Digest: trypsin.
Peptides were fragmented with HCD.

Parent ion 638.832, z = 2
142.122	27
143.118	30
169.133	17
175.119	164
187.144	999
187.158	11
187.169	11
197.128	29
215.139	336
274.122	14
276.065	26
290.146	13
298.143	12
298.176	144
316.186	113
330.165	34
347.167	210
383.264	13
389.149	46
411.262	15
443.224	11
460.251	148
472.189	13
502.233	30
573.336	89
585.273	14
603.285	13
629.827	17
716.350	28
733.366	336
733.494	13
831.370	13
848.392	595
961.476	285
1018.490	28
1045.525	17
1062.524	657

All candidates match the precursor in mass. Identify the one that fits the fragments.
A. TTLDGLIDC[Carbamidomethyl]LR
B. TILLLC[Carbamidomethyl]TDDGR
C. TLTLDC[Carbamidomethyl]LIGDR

TLTLDC[Carbamidomethyl]LIGDR, candidate C.

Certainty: 0.99
Annotated peaks: y(1) = 175.119, a(2) = 187.144, b(2)-H2O = 197.128, b(2) = 215.139, internal-C[Carbamidomethyl]L = 274.122, internal-DC[Carbamidomethyl] = 276.065, y(2) = 290.146, b(3)-H2O = 298.176, b(3) = 316.186, internal-TLD = 330.165, y(3) = 347.167, internal-LDC[Carbamidomethyl] = 389.149, b(4)-H2O = 411.262, y(4)-NH3 = 443.224, y(4) = 460.251, internal-LDC[Carbamidomethyl]L = 502.233, y(5) = 573.336, precursor-H2O++ = 629.827, y(6) = 733.366, y(7)-NH3 = 831.370, y(7) = 848.392, y(8) = 961.476, y(9) = 1062.524